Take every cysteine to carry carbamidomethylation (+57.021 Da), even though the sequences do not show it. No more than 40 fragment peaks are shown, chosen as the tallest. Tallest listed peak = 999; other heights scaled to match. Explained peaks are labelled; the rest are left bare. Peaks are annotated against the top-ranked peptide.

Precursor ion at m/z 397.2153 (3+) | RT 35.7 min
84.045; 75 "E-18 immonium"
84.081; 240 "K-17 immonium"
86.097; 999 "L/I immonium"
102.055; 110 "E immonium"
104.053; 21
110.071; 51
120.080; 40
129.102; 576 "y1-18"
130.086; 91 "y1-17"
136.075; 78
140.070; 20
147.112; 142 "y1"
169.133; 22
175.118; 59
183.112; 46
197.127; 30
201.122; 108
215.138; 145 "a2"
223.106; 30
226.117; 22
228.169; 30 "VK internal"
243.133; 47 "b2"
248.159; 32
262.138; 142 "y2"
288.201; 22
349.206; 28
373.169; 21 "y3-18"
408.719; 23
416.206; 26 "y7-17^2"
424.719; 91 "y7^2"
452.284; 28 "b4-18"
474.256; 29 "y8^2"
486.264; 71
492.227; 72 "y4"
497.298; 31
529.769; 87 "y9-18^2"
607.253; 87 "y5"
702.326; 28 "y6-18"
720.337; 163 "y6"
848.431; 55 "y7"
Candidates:
1. LEVKLDTEDK	0.99
Precursor mass error: +0.2 ppm; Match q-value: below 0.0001; Order not shown by the fragments: L1-E2, T7-E8

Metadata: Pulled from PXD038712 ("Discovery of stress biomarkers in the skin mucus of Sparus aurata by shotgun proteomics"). The sample material stems from Sparus aurata. The sample: material: skin mucus; treatment: hypoxia. Enzyme: trypsin. The experiment used Q Exactive as its mass spectrometer.